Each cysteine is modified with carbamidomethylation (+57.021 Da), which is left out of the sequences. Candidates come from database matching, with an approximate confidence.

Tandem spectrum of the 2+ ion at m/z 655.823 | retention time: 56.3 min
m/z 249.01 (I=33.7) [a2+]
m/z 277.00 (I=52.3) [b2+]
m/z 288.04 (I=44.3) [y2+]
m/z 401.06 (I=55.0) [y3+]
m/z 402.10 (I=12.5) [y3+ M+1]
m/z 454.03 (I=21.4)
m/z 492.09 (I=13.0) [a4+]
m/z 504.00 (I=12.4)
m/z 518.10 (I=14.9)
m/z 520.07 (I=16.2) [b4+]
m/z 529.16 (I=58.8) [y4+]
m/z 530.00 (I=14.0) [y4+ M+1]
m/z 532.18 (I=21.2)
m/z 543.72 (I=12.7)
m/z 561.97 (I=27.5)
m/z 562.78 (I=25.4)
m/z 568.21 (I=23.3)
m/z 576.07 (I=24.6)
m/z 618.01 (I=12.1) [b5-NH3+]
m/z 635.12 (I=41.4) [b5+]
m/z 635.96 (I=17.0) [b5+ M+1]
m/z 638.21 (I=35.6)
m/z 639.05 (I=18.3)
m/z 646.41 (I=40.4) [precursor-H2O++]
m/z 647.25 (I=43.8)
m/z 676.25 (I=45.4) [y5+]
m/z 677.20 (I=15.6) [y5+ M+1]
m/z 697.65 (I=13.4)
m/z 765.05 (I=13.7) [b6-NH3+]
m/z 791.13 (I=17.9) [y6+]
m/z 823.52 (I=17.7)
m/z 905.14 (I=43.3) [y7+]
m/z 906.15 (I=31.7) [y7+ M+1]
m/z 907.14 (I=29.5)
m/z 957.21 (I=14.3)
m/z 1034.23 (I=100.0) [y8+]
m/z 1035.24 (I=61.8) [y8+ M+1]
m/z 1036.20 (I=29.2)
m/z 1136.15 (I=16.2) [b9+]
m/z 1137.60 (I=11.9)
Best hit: FEENDFQILR
Certainty: 99%
Elemental formula: C59H87N15O19; Explained intensity: 66%; Bond coverage: 8 of 9; Precursor neutral mass: 1309.631 Da

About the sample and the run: For digestion, trypsin was used. Fragmentation used: CID. The fragment scans are low resolution (about ±0.5 m/z).